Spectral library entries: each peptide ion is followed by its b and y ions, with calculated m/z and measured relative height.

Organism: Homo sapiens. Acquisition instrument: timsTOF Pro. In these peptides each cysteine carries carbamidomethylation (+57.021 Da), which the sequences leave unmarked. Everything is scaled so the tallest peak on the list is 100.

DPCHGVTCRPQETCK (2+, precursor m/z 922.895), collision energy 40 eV
(666.266 88) <b6>
(762.345 94) <y6>
(767.314 60) <b7>
(918.446 63) <y7>
(1083.446 26) <b9>
(1335.614 100) <y11>

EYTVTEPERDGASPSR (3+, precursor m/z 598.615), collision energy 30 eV
(359.204 28) <y3>
(446.236 28) <y4>
(487.736 32) <y9^2>
(536.263 47) <y10^2>
(574.294 19) <y6>
(600.784 30) <y11^2>
(651.308 100) <y12^2>
(689.321 27) <y7>
(700.842 32) <y13^2>
(723.320 22) <b6>
(751.366 44) <y14^2>

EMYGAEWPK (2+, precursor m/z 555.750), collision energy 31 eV
(244.166 48) <y2>
(261.090 75) <b2>
(430.245 39) <y3>
(559.287 29) <y4>
(630.325 65) <y5>
(687.346 100) <y6>
(850.409 72) <y7>

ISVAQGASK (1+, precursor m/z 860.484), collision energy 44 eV
(362.203 77) <y4>
(490.262 28) <y5>
(499.287 100) <b5>
(556.309 56) <b6>
(561.299 61) <y6>
(627.346 53) <b7>
(660.367 61) <y7>
(714.378 39) <b8>
(747.400 56) <y8>

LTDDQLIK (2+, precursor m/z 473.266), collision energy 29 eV
(501.340 49) <y4>
(573.251 74) <b5>
(616.366 53) <y5>
(686.336 100) <b6>
(731.393 35) <y6>
(832.441 68) <y7>